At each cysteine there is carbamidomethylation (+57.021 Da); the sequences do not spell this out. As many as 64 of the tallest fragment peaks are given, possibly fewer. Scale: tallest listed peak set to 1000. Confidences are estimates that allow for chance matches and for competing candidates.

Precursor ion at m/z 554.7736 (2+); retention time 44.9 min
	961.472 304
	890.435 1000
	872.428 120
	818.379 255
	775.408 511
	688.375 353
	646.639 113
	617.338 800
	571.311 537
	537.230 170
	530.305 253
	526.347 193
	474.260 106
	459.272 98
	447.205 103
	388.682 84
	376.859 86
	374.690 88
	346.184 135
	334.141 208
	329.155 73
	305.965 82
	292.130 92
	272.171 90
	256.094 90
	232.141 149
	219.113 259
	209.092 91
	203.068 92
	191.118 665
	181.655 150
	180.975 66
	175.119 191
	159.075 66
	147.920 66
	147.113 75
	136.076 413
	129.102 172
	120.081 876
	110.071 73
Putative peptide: FADSASALNGR, 99%
Chemical formula: C46H73N15O17
Monoisotopic mass: 1107.5309 Da
Error: +1.6 ppm
Intensity explained: 66%
Bond coverage: 10 of 10
Species: Mycobacterium tuberculosis
Peak annotations: 890.435 -> y9 | 120.081 -> imm(F) | 617.338 -> y6 | 191.118 -> a2 | 775.408 -> y8 | 688.375 -> y7 | 961.472 -> y10 | 219.113 -> b2 | 530.305 -> y5 | 334.141 -> b3 | 175.119 -> y1 | 232.141 -> y2 | 346.184 -> y3 | 872.428 -> y9-18 | 459.272 -> y4 | 203.068 -> int DS | 329.155 -> y3-17 | 159.075 -> int SA

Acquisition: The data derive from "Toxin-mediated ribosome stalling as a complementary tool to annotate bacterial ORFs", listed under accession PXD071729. The sample under study is from Mycobacterium tuberculosis H37Rv. Protease used: trypsin. Mass spectrometer: Orbitrap Eclipse.